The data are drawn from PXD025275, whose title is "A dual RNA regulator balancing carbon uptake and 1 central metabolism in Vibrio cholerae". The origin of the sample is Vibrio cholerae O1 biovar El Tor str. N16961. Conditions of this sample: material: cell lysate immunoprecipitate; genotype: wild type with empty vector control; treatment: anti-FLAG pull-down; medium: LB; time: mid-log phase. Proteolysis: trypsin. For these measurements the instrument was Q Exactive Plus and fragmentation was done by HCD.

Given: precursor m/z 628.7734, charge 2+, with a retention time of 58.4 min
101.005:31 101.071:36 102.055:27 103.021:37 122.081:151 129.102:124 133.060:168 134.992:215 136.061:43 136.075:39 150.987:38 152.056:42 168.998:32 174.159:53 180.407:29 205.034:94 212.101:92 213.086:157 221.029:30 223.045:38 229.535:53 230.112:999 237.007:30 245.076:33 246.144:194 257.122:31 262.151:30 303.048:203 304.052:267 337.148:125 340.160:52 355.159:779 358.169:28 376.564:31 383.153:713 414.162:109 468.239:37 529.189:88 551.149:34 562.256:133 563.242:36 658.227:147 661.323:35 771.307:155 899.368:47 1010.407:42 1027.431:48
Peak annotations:
y(1) +N	133.060
y(2) +P	230.112
y(3) +Q	358.169
b(2) +DP	213.086
b(4) +NS	414.162
b(5) +D	529.189
b(6) +E	658.227
b(7) +L	771.307
b(8) +Q	899.368
b(9) +Q	1027.431
y(2)-H2O	212.101
y(3)-H2O	340.160
b(9)-NH3	1010.407
Imm-Q	101.071
Imm-E	102.055
Possible peptides:
* DPNSDELQQPN (near certain, 99%)
Modified residues: none
Calculated mass: 1255.5317 Da
Explained intensity: 37%
Backbone bonds with an ion: 8 of 10
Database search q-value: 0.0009
Protein's organism: Vibrio cholerae
Specificity: one end was not made by the enzyme
Order not fixed by the main ion series: D1-P2, N3-S4